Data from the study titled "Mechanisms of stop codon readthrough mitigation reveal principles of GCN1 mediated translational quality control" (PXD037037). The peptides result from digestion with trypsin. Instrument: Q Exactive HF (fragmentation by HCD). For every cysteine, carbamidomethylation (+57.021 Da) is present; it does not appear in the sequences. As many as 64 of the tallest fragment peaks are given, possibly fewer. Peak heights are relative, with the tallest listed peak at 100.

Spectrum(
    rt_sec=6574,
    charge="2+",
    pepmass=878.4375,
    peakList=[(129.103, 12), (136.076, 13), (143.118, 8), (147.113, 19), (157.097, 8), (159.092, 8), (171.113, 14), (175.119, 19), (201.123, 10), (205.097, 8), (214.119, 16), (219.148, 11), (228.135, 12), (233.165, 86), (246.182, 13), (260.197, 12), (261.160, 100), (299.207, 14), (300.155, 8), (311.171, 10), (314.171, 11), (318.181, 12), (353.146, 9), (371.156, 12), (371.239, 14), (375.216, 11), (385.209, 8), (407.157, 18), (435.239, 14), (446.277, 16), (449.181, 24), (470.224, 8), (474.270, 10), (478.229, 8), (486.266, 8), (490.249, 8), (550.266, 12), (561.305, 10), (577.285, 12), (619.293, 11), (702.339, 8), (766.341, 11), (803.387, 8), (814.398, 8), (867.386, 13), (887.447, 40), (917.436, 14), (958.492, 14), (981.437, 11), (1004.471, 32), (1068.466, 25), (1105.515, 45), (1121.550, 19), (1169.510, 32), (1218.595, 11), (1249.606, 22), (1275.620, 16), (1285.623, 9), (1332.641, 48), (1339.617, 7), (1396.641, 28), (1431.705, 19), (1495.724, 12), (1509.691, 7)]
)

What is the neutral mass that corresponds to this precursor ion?
1754.860 Da; that is (m/z − 1.00728) times 2.

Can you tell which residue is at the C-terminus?
Arginine (R).

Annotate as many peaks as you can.
ion	m/z
y1 +R	175.119
y3 +LM(ox)	435.239
y4 +D	550.266
y6 +TD	766.341
y7 +T	867.386
y8 +N	981.437
y9 +S	1068.466
y10 +T	1169.510
y12 +GL	1339.617
y13 +G	1396.641
b2 +IF	261.160
b5 +VGG	474.270
y3-CH4SO	371.239
y4-CH4SO	486.266
y6-CH4SO	702.339
y7-CH4SO	803.387
y8-CH4SO	917.436
y9-CH4SO	1004.471
y10-CH4SO	1105.515
y11-CH4SO	1218.595
y12-CH4SO	1275.620
y13-CH4SO	1332.641
y14-CH4SO	1431.705
a2	233.165
a5	446.277
int VGG	214.119
int GGL	228.135

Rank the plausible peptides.
#1 IFVGGLTSNTTDDLM(ox)R, 0.99

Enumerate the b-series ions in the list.
b2 and b5.